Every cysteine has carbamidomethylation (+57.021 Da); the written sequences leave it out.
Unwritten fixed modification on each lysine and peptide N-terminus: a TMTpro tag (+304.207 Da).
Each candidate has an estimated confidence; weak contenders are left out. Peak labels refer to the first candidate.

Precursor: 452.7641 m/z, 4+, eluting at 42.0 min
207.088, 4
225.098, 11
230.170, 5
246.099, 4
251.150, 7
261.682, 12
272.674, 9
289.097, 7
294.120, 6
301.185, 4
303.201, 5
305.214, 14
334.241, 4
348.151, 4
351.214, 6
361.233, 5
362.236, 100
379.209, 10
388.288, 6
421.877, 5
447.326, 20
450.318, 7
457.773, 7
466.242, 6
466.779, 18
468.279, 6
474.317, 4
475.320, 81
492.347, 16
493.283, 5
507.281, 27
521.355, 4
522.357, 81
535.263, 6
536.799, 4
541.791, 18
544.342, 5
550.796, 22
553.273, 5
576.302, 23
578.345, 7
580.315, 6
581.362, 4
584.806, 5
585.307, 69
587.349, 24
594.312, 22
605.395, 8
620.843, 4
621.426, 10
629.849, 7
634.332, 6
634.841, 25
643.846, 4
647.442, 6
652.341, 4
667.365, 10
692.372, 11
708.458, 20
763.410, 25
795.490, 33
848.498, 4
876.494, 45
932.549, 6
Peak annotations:
207.09  int HS-H2O
225.10  int HS
251.15  int IH
261.68  y2²⁺
289.10  int CGA
305.21  cleaved tag
334.24  a1
362.24  b1
379.21  int GAIH
447.33  a2
457.77  y6-H2O²⁺
466.78  y6²⁺
475.32  b2
507.28  b7²⁺
522.36  y2
541.79  b8-H2O²⁺
550.80  b8²⁺
578.35  y9-H2O²⁺
585.31  b9-H2O²⁺
587.35  y9²⁺
594.31  b9²⁺
621.43  y3
634.84  b10-H2O²⁺
643.85  b10²⁺
667.37  y10²⁺
692.37  b4
708.46  y4
763.41  b5
795.49  y5
848.50  a6
876.49  b6
932.55  y6
Match: GLCGAIHSSVAK
Estimated confidence: confident
Runners-up: none close
Modified residues: only the fixed ones
Calculated monoisotopic mass: 1807.0271 Da
Error: +0.1 ppm
Intensity explained: 79%
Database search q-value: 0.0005
Observed mass: 1807.027 Da

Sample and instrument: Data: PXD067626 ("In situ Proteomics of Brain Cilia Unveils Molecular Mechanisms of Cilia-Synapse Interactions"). The sample was prepared from Mus musculus. Recorded for this sample: extract: streptavidin-enriched biotinylated proteins; fraction: fraction 9. The peptides result from digestion with trypsin. The method of fragmentation was HCD.